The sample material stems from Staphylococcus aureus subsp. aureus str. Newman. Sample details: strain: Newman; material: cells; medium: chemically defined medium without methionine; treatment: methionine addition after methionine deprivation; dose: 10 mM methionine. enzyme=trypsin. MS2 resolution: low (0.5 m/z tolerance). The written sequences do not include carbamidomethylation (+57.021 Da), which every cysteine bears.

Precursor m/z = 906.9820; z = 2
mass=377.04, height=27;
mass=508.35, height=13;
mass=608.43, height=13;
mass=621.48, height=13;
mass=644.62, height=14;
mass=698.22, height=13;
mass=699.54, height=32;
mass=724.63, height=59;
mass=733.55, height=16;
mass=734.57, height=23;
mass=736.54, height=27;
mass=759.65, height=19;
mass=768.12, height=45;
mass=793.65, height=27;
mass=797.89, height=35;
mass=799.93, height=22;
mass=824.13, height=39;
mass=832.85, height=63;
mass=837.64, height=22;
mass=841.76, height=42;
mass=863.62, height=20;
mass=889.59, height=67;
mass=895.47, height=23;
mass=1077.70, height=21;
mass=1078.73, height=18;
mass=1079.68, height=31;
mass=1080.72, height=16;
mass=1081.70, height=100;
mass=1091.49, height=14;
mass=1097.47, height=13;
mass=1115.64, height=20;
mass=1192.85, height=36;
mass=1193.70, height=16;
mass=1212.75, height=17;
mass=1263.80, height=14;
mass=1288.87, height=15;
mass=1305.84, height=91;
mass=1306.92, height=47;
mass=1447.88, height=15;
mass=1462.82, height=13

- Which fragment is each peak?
  y4+ 508.35 | y5+ 621.48 | y6+ 734.57 | y9+ 1077.70 | y12+ 1462.82 | y13++ 799.93 | b5+ 608.43 | b6+ 736.54 | b7+ 837.64 | b9+ 1079.68 | b10+ 1192.85 | b11+ 1305.84 | b13++ 768.12 | b14++ 841.76 | b11-NH3+ 1288.87 | b9+ 13C 1080.72 | b10+ 13C 1193.70 | b11+ 13C 1306.92

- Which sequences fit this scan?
  TIK[Label:13C(6)15N(2)]EQQTNQLINDFL [0.99]

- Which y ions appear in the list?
  y4, y5, y6, y9, y12 and y13.